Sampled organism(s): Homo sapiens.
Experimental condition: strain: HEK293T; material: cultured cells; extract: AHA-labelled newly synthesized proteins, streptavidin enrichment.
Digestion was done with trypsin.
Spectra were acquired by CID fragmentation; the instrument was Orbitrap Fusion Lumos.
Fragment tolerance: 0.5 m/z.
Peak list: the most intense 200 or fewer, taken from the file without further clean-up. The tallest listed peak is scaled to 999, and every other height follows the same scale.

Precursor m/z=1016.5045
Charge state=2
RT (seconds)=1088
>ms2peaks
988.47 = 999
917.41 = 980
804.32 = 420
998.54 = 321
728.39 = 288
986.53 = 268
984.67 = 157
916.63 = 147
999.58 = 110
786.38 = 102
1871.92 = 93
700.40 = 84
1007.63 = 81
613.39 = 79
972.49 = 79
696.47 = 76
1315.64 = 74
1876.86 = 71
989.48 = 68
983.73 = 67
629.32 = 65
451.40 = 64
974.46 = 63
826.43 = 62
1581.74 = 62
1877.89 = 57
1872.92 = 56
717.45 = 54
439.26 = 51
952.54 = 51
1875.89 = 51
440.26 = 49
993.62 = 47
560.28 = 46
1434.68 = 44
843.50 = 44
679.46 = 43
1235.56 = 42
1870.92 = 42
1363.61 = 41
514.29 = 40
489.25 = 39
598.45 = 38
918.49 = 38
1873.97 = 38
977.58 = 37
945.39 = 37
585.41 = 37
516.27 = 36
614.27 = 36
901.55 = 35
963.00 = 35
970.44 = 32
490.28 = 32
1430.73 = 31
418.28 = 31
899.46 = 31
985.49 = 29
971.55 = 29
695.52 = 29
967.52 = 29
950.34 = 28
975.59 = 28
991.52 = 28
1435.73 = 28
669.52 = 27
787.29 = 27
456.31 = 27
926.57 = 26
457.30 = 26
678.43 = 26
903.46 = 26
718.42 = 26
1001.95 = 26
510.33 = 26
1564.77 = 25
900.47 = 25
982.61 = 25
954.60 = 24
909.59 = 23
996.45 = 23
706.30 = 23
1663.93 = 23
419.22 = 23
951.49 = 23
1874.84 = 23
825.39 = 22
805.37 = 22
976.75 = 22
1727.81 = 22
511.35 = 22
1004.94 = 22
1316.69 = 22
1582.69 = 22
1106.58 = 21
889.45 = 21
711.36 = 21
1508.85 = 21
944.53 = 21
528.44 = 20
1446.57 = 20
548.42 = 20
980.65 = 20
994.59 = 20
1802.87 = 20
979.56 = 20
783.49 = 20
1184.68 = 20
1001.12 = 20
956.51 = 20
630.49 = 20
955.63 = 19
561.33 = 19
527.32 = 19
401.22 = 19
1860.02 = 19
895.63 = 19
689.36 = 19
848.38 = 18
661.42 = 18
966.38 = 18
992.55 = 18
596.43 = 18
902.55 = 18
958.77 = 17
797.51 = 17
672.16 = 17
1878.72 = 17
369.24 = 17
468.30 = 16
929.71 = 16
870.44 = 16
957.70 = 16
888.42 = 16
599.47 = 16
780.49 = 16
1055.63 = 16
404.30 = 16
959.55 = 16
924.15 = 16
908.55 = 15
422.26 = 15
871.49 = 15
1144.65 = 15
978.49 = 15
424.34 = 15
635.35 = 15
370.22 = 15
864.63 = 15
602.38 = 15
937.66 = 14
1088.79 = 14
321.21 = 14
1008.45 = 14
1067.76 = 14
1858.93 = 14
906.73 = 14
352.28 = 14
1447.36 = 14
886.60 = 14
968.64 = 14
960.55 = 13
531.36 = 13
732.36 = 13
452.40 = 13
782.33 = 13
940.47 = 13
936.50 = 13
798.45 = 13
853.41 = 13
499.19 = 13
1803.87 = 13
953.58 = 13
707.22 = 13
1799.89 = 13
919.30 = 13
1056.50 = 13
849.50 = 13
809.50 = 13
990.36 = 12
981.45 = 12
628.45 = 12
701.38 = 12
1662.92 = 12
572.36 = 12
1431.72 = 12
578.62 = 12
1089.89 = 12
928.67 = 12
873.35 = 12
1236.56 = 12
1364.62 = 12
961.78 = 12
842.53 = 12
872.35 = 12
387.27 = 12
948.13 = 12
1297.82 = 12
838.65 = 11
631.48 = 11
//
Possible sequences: {"[+304.2071]-PAEDMEEEQAFK[+304.2071]": 0.80, "none of these": 0.20}
Neutral mass: 2030.994 Da
Assignments: 451.40 is y1 +K[+304.2071], 598.45 is y2 +F, 669.52 is y3 +A, 926.57 is y5 +EQ, 1315.64 is y8 +MEE, 1430.73 is y9 +D, 717.45 is b4, 977.58 is b6 +ME, 1106.58 is b7 +E, 1235.56 is b8 +E, 1363.61 is b9 +Q, 1434.68 is b10 +A, 1581.74 is b11 +F, 909.59 is y5-NH3, 700.40 is b4-NH3, 1564.77 is b11-NH3, 1007.63 is precursor-H2O(2+), 452.40 is y1 M+1, 599.47 is y2 M+1, 701.38 is b4-NH3 M+1, 718.42 is b4 M+1, 978.49 is b6 M+1, 1236.56 is b8 M+1, 1316.69 is y8 M+1, 1364.62 is b9 M+1, 1431.72 is y9 M+1, 1435.73 is b10 M+1, 1582.69 is b11 M+1